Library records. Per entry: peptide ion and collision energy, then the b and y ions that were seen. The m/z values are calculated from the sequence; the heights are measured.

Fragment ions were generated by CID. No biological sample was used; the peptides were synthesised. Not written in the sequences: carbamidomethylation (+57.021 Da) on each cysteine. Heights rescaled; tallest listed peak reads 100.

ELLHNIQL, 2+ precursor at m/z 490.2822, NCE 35
243.134 14 b2
260.160 13 y2
356.218 2 b3
360.706 8 b6 2+
369.219 9 y6 2+
424.735 100 b7 2+
425.761 32 y7 2+
607.320 2 b5
624.346 1 y5
720.404 22 b6
737.430 2 y6
848.462 20 b7
850.515 1 y7

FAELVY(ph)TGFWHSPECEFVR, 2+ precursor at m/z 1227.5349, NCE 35
348.155 1 b3
421.256 11 y3
461.239 7 b4
550.298 6 y4
560.308 7 b5
673.801 2 y10 2+
710.329 29 y5
716.310 2 b11 2+
759.826 2 b12 2+
775.846 3 y12 2+
803.338 7 b6
808.353 2 b13 2+
826.370 3 y13 2+
839.372 9 y6
872.874 6 b14 2+
904.385 6 b7
936.424 100 y7
947.885 39 y14 2+
952.889 2 b15 2+
961.407 5 b8
997.419 21 y15 2+
1023.456 93 y8
1053.961 7 y16 2+
1090.945 10 b17 2+
1108.475 8 b9
1118.482 4 y17 2+
1140.479 7 b18 2+
1154.001 17 y18 2+
1160.515 79 y9
1294.554 12 b10
1346.595 41 y10
1431.613 40 b11
1493.663 13 y11
1518.645 18 b12
1550.685 21 y12
1651.732 22 y13
1744.741 3 b14
1894.762 15 y14
1993.830 1 y15

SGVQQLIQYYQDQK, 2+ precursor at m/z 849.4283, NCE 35
275.171 8 y2
372.188 8 b4
390.198 15 y3
500.246 13 b5
518.257 25 y4
613.330 26 b6
663.838 4 y10 2+
681.320 58 y5
726.414 42 b7
727.867 20 y11 2+
777.402 2 y12 2+
854.473 2 b8
972.442 100 y7
1017.536 33 b9
1085.526 80 y8
1180.600 26 b10
1198.610 34 y9
1308.658 18 b11
1326.669 21 y10
1423.685 13 b12
1454.727 2 y11
1551.744 9 b13

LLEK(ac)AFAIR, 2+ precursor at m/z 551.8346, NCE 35
175.119 20 y1
227.175 26 b2
253.658 1 y4 2+
288.203 30 y2
289.176 2 y5 2+
356.218 10 b3
359.240 60 y3
372.718 4 b6 2+
374.229 1 y6 2+
438.751 78 y7 2+
495.293 31 y8 2+
506.309 69 y4
526.324 33 b4
577.346 69 y5
597.361 33 b5
744.429 30 b6
747.451 47 y6
815.466 26 b7
876.494 100 y7
928.550 47 b8
989.578 2 y8

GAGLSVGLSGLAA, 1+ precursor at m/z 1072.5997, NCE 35
386.203 3 b5
418.230 3 y5
485.272 4 b6
531.314 1 y6
542.293 3 b7
588.335 16 y7
655.377 16 b8
687.404 9 y8
742.409 11 b9
774.436 18 y9
799.431 12 b10
887.520 1 y10
912.515 74 b11
944.541 5 y11
983.552 100 b12
1015.578 3 y12

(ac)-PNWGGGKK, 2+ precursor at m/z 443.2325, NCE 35
147.113 16 y1
254.114 36 b2
275.208 2 y2
332.229 3 y3
370.180 5 b7 2+
389.251 17 y4
497.214 10 b4
554.236 3 b5
611.257 6 b6
632.352 56 y6
739.352 22 b7
746.394 100 y7

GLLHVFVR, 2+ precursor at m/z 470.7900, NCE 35
171.113 5 b2
175.119 7 y1
211.132 1 b4 2+
274.187 5 y2
284.197 3 b3
329.195 100 y5 2+
385.737 78 y6 2+
421.256 72 y3
442.279 9 y7 2+
520.324 95 y4
657.383 58 y5
667.393 4 b6
766.461 6 b7
770.467 13 y6